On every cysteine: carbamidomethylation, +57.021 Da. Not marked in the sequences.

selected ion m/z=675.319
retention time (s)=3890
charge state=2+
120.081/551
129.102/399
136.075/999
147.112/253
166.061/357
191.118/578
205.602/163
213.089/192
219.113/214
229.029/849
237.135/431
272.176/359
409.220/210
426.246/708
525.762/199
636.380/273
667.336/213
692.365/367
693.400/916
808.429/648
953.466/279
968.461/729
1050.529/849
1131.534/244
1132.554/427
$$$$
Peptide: AFYCDGPLPGPR
Probability: 99%
Molecular formula: C61H88N16O17S | Explained intensity: 56% | Neutral mass: 1348.623 Da | Stretches of unproven order: A1-F2, P7-L8, P9-G10, P11-R12
Marked peaks: 120.081 imm F, 136.075 imm Y, 191.118 a2, 219.113 b2, 272.176 y2, 409.220 y4-NH3, 426.246 y4, 636.380 y6, 693.400 y7, 808.429 y8, 968.461 y9, 1131.534 y10

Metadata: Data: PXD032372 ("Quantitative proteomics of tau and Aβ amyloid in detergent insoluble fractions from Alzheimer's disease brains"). The sample under study is from Homo sapiens. Experimental condition: material: frontal cortex; clinical group: Alzheimer's disease. Digestion was done with trypsin. MS2 spectra: HCD, acquired on Orbitrap Eclipse.